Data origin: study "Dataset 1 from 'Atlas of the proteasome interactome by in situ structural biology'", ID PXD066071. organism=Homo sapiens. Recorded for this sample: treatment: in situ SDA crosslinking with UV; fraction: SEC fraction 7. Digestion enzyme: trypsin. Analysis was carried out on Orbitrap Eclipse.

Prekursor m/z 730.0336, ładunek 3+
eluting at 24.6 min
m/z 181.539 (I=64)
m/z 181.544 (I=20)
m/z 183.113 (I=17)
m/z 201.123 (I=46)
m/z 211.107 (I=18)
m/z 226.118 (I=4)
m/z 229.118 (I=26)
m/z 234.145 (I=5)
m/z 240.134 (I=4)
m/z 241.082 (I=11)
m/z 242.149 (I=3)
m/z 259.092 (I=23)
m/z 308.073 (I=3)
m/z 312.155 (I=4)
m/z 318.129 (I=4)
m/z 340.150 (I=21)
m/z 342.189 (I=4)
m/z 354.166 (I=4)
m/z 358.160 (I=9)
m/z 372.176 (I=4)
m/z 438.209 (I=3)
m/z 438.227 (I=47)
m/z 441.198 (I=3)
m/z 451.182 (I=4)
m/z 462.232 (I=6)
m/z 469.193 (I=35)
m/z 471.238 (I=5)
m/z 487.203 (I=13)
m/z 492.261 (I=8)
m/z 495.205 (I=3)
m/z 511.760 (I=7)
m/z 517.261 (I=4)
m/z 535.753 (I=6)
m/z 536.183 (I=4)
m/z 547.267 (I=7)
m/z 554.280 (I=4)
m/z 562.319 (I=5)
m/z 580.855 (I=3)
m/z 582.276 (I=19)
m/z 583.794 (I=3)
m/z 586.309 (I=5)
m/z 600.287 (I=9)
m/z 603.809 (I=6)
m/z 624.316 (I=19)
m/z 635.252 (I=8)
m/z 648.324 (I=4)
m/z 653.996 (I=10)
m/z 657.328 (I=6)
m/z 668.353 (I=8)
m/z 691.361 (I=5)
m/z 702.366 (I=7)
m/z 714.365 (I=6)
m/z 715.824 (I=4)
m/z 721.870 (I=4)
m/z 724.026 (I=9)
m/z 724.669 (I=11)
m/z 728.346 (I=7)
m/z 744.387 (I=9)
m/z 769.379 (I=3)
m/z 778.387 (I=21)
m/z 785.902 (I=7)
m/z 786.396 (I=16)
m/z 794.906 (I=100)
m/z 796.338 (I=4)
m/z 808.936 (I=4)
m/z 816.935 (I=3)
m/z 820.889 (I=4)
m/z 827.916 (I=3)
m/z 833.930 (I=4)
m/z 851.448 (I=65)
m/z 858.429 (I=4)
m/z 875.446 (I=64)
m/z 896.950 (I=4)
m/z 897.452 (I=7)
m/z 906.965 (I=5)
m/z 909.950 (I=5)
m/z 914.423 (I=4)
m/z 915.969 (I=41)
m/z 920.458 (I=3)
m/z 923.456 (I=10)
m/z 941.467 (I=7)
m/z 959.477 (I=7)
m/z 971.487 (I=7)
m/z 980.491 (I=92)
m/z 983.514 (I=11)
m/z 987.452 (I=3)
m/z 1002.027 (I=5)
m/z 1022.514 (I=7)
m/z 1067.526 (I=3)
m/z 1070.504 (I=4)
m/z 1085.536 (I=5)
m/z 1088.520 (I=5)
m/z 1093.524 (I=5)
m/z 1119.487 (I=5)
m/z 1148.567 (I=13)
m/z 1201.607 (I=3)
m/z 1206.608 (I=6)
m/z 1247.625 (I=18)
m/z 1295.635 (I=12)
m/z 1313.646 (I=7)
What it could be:
1. EVEELQGRPGAFPSETNLSK (almost certain, 99%)
Mods: none; Elemental formula: C94H150N26O34; Calculated mass: 2187.0808 Da; Precursor error: -0.8 ppm; Protein match: E3 ubiquitin-protein ligase UBR3 (UBR3, Q6ZT12); Organism: Homo sapiens; Observed mass: 2187.079 Da; Residues the ladder does not order: E1-V2, P9-A11, T16-L18, S19-K20
Labelled peaks: 794.906 (y15++), 980.491 (y18++), 851.448 (y16++), 875.446 (y8+), 438.227 (y8++), 201.123 (a2+), 915.969 (y17++), 469.193 (b4-H2O+), 229.118 (b2+), 259.092 (int EE), 340.150 (b3-H2O+), 778.387 (y7+), 624.316 (y12++), 582.276 (b5-H2O+), 211.107 (b2-H2O+), 1247.625 (y12+), 786.396 (y15-NH3++), 487.203 (b4+), 1148.567 (b11-H2O+), 1295.635 (b12-H2O+), 241.082 (int EE-H2O), 653.996 (y18+++), 923.456 (b8-H2O+), 358.160 (b3+), 600.287 (b5+), 724.026 (prec-H2O+++), 971.487 (y18-H2O++), 728.346 (b6+), 1022.514 (y9+), 511.760 (y9++), 785.902 (y15-H2O++), 941.467 (b8+), 1313.646 (b12+), 702.366 (y13++), 462.232 (b8-H2O++), 657.328 (b12++), 562.319 (y5+), 471.238 (b8++), 234.145 (y2+), 691.361 (y6+), 906.965 (y17-H2O++), 372.176 (int EEL), 318.129 (int SET), 226.118 (int PGA), 648.324 (b12-H2O++), 342.189 (int QGR), 721.870 (y14-H2O++), 354.166 (int EEL-H2O), 242.149 (int LQ), 583.794 (b11++)